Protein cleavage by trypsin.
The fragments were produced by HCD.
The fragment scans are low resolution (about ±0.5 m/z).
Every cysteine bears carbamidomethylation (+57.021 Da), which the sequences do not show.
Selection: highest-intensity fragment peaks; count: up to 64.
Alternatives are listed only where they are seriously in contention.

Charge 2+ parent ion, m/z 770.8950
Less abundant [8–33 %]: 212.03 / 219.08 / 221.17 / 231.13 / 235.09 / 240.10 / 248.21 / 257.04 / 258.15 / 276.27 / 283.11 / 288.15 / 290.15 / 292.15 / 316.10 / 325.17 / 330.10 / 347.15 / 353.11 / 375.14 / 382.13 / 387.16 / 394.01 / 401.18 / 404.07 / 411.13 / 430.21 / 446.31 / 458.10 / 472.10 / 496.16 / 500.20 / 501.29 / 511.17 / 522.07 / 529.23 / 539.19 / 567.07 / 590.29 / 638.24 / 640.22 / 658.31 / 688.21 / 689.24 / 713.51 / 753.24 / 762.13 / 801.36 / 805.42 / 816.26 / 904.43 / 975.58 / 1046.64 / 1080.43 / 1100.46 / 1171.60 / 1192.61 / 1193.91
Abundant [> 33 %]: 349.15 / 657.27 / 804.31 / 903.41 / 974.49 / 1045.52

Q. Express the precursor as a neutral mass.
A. It comes to 1539.775 Da, via (m/z − 1.00728) × 2.

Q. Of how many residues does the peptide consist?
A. 14 residues long.

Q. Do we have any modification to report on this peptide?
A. No, nothing to report.

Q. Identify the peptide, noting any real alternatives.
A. GYQFAAVFPNAVEK
Assignment confidence: confident, 99%

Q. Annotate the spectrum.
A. 221.17 is b_2 | 258.15 is y_2-H2O | 276.27 is y_2 | 349.15 is b_3 | 375.14 is y_3 | 446.31 is y_4 | 496.16 is b_4 | 539.19 is a_5 | 638.24 is b_6 | 657.27 is y_6 | 658.31 is y_6 M+1 | 762.13 is p-H2O++ | 804.31 is y_7 | 805.42 is y_7 M+1 | 903.41 is y_8 | 904.43 is y_8 M+1 | 974.49 is y_9 | 975.58 is y_9 M+1 | 1045.52 is y_10 | 1046.64 is y_10 M+1 | 1192.61 is y_11

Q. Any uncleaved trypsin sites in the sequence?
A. No missed sites.

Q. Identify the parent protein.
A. Uncharacterized protein YdhI (ydhI, O05501), residues 118 to 131.

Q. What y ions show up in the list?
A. y2, y3, y4, y6, y7, y8, y9, y10 and y11.

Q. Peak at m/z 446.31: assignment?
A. m/z 446.31: y_4, the last 4 residues (AVEK), charge 1+.